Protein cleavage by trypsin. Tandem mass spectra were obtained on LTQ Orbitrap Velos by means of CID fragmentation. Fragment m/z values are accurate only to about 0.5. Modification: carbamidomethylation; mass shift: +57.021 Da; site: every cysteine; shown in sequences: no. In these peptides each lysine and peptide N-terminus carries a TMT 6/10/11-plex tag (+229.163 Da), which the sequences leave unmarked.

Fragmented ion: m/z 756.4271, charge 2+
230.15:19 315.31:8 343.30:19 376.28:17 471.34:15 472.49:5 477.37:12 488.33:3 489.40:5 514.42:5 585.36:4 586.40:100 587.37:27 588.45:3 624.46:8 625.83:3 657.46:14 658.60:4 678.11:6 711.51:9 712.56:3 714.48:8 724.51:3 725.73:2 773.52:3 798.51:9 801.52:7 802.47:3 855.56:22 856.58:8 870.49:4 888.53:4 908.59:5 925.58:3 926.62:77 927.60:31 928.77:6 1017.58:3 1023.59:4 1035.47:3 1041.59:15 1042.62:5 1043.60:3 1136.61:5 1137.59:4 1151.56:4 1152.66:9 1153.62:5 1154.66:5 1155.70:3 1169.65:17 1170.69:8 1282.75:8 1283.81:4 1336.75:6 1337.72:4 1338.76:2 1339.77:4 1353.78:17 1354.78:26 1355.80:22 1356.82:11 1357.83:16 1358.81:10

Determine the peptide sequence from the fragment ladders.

The precursor at m/z 756.4271 with charge 2+ has a neutral mass of 1510.840 Da.

Start at 19.018 (water plus a proton) and follow the y series from the C-terminus:
y1 376.28: +357.26 = K(+229.16)
y2 477.37: +101.09 = T
y3 624.46: +147.09 = F
y4 711.51: +87.05 = S
y5 798.51: +87.00 = S
y6 855.56: +57.05 = G
y7 926.62: +71.06 = A
y8 1041.59: +114.97 = D
y9 1169.65: +128.06 = Q
From the final y ion to the whole peptide (MH+): 342.20 = L/I with the terminal +229.16

b ions in order from the N-terminus, measured from a proton (1.007):
b1 343.30: +342.29 = L/I with the terminal +229.16
b2 471.34: +128.04 = Q
b3 586.40: +115.06 = D
b4 657.46: +71.06 = A
b5 714.48: +57.02 = G
b6 801.52: +87.04 = S
b7 888.53: +87.01 = S
b8 1035.47: +146.94 = F
b9 1136.61: +101.14 = T
Difference between MH+ less water and the last b ion: 357.23 = K(+229.16)

Matched to IQDAGSSFTK, 1510.840 Da calc. The steps do not tell L from I, so the letters chosen there are not shown by the ladders.

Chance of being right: 0.99
Ions assigned: a1 315.31 | b1 343.30 | y1 376.28 | b2 471.34 | b2 13C 472.49 | y2 477.37 | y9^2 585.36 | b3 586.40 | b3 13C 587.37 | y3 624.46 | b4 657.46 | b4 13C 658.60 | y4 711.51 | y4 13C 712.56 | b5 714.48 | a6 773.52 | y5 798.51 | b6 801.52 | b6 13C 802.47 | y6 855.56 | y6 13C 856.58 | b7-H2O 870.49 | b7 888.53 | y7-H2O 908.59 | y7 926.62 | y7 13C 927.60 | b8-H2O 1017.58 | y8-H2O 1023.59 | b8 1035.47 | y8 1041.59 | y8 13C 1042.62 | b9 1136.61 | b9 13C 1137.59 | y9-H2O 1151.56 | y9-NH3 1152.66 | y9-NH3 13C 1153.62 | y9 1169.65 | y9 13C 1170.69